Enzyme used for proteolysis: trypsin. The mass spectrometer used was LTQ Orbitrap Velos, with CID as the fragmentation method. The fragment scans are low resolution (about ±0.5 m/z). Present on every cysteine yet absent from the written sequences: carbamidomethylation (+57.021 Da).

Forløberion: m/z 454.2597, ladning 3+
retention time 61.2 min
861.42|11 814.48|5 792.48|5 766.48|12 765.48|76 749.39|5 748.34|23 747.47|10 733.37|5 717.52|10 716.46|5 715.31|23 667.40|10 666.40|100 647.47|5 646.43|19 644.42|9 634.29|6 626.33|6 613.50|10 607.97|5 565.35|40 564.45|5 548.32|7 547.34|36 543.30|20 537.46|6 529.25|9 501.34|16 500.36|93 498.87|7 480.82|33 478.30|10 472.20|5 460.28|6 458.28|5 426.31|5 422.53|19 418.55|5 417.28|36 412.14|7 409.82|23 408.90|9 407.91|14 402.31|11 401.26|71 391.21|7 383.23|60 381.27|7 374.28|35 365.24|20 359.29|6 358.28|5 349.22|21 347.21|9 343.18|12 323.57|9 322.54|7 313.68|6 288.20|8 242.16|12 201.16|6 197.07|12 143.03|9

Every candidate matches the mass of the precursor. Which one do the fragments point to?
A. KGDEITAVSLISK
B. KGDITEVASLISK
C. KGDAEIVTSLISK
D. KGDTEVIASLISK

(A)
The b and y ions that match come to 17 for A, 11 for B, 10 for C and 9 for D.

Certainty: firm, 99%
Fragment assignments: {"y6(2+)": 323.57, "y3": 347.21, "b7-H2O(2+)": 349.22, "b7(2+)": 358.28, "y7(2+)": 359.29, "b8(2+)": 407.91, "y8(2+)": 409.82, "b4-H2O": 412.14, "y4": 460.28, "y5-H2O": 529.25, "b5": 543.30, "y5": 547.34, "y5 isotope": 548.32, "b11(2+)": 564.45, "b6-H2O": 626.33, "b6": 644.42, "y6": 646.43, "y6 isotope": 647.47, "b7": 715.31, "b7 isotope": 716.46, "y7": 717.52, "b8": 814.48}